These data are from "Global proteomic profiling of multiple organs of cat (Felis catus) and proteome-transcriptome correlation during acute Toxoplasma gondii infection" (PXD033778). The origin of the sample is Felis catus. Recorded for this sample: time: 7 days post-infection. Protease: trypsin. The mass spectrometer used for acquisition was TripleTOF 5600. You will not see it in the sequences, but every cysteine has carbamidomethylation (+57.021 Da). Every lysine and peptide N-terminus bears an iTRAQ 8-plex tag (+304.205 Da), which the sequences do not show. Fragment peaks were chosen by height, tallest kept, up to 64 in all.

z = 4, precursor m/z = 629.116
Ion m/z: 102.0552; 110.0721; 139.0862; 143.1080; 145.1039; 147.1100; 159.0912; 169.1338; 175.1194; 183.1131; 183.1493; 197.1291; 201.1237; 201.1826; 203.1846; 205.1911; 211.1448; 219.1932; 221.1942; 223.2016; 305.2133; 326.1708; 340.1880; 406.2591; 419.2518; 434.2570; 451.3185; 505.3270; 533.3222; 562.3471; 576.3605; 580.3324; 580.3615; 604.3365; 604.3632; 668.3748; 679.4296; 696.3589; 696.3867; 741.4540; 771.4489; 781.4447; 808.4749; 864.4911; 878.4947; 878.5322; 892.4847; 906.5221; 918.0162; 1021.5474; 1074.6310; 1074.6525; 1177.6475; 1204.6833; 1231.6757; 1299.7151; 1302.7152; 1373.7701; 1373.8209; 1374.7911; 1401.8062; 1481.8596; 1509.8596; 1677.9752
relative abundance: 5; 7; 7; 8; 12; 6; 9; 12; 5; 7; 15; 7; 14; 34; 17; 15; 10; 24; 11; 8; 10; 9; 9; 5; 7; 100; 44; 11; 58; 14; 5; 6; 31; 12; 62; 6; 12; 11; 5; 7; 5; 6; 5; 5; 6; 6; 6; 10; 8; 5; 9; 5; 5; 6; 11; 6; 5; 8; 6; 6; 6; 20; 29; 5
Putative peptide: EVAPLEAERPLPVEVEK
Confidence: 0.99
Intensity explained: 57%
Backbone bonds with an ion: 9 of 16
Protein match: PWWP domain-containing protein (HDGF, A0ABI7X5Q9)
Position in protein: 224-240
Species: Felis catus
Order taken from the database: P4-R9, P10-L11, P12-V13
What each peak is: 434.26 b1 | 604.36 b3 | 533.32 b2 | 451.32 y1 | 580.36 y2 | 1509.86 b11 | 1481.86 y10-H2O | 183.15 internal PL-CO | 562.35 y2-H2O | 679.43 y3 | 169.13 internal PV-CO | 505.33 a2 | 305.21 whole tag | 211.14 internal PL | 326.17 internal PVE | 340.19 internal PLE | 918.02 b14++ | 197.13 internal PV | 1299.72 b9 | 808.47 y4 | 406.26 a1 | 576.36 a3 | 102.06 imm E